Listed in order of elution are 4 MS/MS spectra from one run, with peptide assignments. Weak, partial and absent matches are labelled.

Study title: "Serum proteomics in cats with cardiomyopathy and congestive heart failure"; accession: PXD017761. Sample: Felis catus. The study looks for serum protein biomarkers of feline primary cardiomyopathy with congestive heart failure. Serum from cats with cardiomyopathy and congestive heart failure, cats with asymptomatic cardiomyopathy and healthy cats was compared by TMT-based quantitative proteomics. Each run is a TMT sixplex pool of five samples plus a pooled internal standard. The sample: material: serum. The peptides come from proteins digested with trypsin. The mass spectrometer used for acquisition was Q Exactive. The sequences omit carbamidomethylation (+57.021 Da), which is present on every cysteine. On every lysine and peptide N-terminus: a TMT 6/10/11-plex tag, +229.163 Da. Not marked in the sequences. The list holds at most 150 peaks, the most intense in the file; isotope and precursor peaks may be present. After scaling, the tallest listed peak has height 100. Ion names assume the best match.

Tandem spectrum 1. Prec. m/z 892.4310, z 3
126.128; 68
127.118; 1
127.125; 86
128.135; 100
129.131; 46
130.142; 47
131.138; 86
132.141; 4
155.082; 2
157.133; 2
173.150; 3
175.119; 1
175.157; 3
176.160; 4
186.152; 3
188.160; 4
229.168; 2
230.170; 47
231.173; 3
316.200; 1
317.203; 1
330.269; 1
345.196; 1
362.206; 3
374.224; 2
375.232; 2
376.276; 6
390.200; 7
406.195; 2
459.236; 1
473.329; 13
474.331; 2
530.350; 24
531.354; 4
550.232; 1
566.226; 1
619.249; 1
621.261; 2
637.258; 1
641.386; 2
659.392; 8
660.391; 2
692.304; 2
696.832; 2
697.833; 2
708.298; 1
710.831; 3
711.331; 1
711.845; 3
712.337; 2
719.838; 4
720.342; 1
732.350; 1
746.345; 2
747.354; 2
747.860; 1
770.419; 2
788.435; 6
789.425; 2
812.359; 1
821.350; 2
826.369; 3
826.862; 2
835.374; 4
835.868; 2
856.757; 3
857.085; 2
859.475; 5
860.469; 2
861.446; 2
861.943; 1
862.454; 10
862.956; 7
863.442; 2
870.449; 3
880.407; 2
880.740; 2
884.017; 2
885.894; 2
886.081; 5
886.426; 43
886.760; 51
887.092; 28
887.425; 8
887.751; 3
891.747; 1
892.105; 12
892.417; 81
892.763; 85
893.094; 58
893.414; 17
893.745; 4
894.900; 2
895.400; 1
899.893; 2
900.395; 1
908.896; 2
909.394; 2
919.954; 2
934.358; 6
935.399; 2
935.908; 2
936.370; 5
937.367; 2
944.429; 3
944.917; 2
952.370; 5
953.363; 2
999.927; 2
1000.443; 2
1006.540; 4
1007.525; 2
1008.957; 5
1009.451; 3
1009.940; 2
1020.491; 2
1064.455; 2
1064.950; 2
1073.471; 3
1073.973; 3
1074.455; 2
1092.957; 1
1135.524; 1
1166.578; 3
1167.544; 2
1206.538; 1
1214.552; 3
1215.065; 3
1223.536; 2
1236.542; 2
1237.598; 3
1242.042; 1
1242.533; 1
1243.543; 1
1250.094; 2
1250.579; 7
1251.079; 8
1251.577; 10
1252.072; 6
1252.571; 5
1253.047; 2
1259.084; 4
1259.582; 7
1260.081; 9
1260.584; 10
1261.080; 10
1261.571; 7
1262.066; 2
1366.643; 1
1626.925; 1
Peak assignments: none
Top hit: no reliable match

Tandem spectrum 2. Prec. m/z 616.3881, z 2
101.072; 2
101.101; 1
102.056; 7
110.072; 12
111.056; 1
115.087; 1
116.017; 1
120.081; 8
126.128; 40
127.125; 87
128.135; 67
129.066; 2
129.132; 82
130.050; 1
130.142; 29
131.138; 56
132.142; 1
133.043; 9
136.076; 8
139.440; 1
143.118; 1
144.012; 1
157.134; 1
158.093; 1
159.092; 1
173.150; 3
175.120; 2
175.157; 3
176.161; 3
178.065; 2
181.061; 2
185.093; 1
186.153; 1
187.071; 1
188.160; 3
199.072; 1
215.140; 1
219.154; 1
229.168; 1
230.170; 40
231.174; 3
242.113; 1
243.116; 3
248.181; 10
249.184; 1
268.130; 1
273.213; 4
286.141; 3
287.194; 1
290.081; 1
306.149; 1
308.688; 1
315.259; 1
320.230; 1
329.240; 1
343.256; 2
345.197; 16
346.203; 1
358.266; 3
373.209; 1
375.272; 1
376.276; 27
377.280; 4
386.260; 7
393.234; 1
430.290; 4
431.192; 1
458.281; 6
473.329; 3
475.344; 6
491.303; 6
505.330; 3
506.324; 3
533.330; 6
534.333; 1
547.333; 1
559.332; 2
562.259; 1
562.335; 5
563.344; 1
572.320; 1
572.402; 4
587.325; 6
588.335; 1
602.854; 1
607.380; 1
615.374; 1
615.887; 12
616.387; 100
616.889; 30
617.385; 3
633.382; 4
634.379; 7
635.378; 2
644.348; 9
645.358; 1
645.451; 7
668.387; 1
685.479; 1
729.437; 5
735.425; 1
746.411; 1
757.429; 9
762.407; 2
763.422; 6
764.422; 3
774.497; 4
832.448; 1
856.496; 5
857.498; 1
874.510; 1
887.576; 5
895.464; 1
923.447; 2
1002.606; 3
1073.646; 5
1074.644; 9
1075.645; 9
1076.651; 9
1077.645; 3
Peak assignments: {"616.387": "precursor^2", "127.125": "tag reporter", "129.132": "tag reporter", "128.135": "tag reporter", "131.138": "tag reporter", "126.128": "tag reporter", "230.170": "tag ion", "616.889": "precursor^2+i", "130.142": "tag reporter", "376.276": "y1", "345.197": "b1", "757.429": "b5", "644.348": "b4", "645.451": "y4", "102.056": "imm(E)", "458.281": "b2", "587.325": "b3", "475.344": "y2", "887.576": "y6", "729.437": "a5", "856.496": "b6", "430.290": "a2", "774.497": "y5", "377.280": "y1+i", "617.385": "precursor^2+2i", "231.174": "tag ion+i", "358.266": "y1-H2O", "559.332": "a3", "607.380": "precursor-H2O^2", "132.142": "tag reporter+i", "857.498": "b6+i", "346.203": "b1+i"}
Top hit: DLEGLVK
Assignment confidence: moderate, 75%

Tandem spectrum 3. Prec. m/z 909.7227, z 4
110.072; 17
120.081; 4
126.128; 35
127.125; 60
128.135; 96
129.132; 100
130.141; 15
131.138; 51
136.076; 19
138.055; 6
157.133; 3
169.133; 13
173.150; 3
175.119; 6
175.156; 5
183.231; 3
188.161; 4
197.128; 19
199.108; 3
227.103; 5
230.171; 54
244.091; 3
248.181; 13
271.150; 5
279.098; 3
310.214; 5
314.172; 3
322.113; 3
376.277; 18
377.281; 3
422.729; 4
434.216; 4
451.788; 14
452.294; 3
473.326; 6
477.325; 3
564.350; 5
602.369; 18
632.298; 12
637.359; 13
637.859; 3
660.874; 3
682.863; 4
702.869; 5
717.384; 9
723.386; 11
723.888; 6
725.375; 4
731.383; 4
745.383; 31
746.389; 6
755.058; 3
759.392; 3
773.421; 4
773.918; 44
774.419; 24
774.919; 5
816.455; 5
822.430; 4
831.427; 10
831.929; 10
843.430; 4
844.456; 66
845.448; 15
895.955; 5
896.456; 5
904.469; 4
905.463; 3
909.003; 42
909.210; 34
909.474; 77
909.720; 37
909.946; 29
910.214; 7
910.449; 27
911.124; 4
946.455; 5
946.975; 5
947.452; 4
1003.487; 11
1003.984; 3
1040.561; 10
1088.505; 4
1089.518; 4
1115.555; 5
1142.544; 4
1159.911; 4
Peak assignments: none
Top hit: no peptide assigned

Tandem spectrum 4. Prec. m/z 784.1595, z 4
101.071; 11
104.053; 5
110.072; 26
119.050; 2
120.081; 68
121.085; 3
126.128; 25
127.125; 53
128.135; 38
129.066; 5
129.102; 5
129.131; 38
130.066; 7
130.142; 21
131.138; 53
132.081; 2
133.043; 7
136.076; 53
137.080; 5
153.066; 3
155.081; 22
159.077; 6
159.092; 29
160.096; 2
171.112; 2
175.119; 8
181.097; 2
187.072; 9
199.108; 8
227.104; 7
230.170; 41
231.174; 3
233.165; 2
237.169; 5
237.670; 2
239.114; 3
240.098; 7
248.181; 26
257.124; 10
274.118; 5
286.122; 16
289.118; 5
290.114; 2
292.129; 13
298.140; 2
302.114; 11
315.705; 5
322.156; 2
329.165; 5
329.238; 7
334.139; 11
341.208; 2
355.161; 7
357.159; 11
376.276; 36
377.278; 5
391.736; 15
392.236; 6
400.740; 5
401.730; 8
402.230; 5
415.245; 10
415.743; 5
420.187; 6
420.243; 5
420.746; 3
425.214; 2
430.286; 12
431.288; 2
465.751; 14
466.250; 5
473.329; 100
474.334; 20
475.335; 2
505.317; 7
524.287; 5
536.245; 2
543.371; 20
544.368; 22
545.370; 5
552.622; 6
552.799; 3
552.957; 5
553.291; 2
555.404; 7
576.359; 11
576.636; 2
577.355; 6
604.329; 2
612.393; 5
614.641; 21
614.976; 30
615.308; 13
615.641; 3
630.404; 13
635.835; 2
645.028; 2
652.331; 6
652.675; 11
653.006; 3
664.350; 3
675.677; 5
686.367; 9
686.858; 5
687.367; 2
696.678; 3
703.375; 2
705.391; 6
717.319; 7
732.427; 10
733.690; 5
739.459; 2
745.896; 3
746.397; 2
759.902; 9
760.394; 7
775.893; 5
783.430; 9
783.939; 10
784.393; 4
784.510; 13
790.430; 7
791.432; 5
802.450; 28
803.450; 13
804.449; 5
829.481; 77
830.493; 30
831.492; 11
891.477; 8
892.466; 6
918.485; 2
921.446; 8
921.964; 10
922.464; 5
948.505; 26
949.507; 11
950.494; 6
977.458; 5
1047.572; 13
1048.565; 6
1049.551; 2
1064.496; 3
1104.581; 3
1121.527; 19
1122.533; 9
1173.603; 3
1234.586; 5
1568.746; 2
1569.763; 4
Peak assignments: {"473.329": "y2", "136.076": "imm(Y)", "127.125": "tag reporter", "131.138": "tag reporter", "230.170": "tag ion", "129.131": "tag reporter", "128.135": "tag reporter", "376.276": "y1", "159.092": "imm(W)", "948.505": "b7", "126.128": "tag reporter", "130.142": "tag reporter", "543.371": "b3", "474.334": "y2+i", "630.404": "b4", "1047.572": "b8", "430.286": "b2", "949.507": "b7+i", "101.071": "imm(Q)", "891.477": "b6", "133.043": "imm(C(cam))", "329.238": "b1", "790.430": "b5", "420.187": "internal YQQ", "377.278": "y1+i", "137.080": "imm(Y)+i", "237.169": "y2^2", "104.053": "imm(M)", "612.393": "b4-H2O", "791.432": "b5+i", "231.174": "tag ion+i", "1104.581": "b9", "1173.603": "b10-H2O", "475.335": "y2+2i", "160.096": "imm(W)+i", "431.288": "b2+i", "237.670": "y2^2+i"}
Top hit: VTISCTGVGSSVYWYQQIPGM[+15.9949]TPK
Assignment confidence: strong, 85%
Calculated monoisotopic mass: 3132.6030 Da; Mass error: +1.9 ppm; Explained intensity: 42%